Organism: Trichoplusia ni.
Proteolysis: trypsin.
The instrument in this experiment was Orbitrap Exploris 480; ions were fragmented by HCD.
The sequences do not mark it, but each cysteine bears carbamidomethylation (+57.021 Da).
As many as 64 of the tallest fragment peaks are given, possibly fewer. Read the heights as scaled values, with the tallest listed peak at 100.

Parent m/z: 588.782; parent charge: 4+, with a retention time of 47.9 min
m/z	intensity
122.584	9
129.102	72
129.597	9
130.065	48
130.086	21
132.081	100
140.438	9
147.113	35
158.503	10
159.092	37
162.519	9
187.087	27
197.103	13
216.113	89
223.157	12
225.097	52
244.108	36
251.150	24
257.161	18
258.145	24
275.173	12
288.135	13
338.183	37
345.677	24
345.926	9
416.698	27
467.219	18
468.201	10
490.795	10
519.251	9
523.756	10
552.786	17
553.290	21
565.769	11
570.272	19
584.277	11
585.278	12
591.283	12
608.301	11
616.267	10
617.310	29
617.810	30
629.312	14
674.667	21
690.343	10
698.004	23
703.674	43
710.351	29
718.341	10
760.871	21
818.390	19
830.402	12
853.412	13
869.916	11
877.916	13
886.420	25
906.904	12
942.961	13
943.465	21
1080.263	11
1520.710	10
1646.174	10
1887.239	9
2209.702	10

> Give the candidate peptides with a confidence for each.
{"GWSHIHNTWESERTINEQK": "99%"}

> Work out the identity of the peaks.
  216.113 a2
  129.102 y1-H2O
  225.097 internal SH
  703.674 y17+++
  159.092 immonium W
  338.183 internal SHI
  244.108 b2
  147.113 y1
  617.810 y10++ isotope
  617.310 y10++
  710.351 y11++
  416.698 b7++
  886.420 y14++
  258.145 y2-NH3
  251.150 internal HI
  130.086 y1-NH3
  943.465 y15++ isotope
  674.667 y16+++
  760.871 y12++
  553.290 y9++ isotope
  257.161 y2-H2O
  467.219 b8++
  552.786 y9++
  288.135 internal TW
  197.103 internal SH-CO
  877.916 y14-NH3++
  942.961 y15++
  223.157 internal HI-CO
  591.283 y14+++
  275.173 y2
  584.277 prec-H2O++++
  608.301 y10-H2O++
  1520.710 y12
  616.267 b10-NH3++
  718.341 b6
  468.201 b4
  690.343 a6

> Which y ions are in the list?
y1, y2, y9, y10, y11, y12, y14, y15, y16 and y17.

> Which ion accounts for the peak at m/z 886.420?
For m/z 886.420, the assignment is y14++: the last 14 residues (HNTWESERTINEQK), charge 2+.